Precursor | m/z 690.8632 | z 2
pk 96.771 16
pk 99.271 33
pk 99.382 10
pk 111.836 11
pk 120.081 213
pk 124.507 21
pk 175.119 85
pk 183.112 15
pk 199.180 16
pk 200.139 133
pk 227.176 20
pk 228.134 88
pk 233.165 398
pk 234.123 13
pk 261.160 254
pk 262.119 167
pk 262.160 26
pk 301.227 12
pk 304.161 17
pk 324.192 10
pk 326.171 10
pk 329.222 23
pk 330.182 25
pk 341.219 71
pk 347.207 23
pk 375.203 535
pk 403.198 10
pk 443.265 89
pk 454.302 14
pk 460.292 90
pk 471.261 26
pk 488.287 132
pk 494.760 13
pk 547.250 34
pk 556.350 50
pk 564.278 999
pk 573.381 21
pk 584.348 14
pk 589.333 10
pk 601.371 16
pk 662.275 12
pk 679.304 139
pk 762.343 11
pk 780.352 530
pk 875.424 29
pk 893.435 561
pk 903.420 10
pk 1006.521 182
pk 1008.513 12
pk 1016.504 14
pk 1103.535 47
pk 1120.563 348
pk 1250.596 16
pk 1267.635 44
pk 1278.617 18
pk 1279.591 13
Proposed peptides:
#1 IFNLLTDPYER	0.99
Calculated monoisotopic mass: 1379.7085 Da
Error: +2.4 ppm
Matched intensity: 92%
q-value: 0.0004
Precursor neutral mass: 1379.712 Da
Stretches of unproven order: P8-Y9
Annotated peaks: [(120.081, "imm F"), (175.119, "y(1)"), (199.180, "int LL-CO"), (200.139, "int NL-CO"), (227.176, "int LL"), (228.134, "int NL"), (233.165, "a(2)"), (234.123, "int FN-CO"), (261.160, "b(2)"), (262.119, "int FN"), (304.161, "y(2)"), (341.219, "int NLL"), (347.207, "a(3)"), (375.203, "b(3)"), (460.292, "a(4)"), (471.261, "b(4)-NH3"), (488.287, "b(4)"), (494.760, "y(8)-H2O(2+)"), (547.250, "y(4)-NH3"), (564.278, "y(4)"), (584.348, "b(5)-NH3"), (601.371, "b(5)"), (662.275, "y(5)-NH3"), (679.304, "y(5)"), (762.343, "y(6)-H2O"), (780.352, "y(6)"), (875.424, "y(7)-H2O"), (893.435, "y(7)"), (1006.521, "y(8)"), (1103.535, "y(9)-NH3"), (1120.563, "y(9)"), (1250.596, "y(10)-NH3"), (1267.635, "y(10)")]

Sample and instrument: Proteins were subjected to digestion with trypsin. The peptide ions were fragmented by HCD; the mass spectrometer was Q Exactive.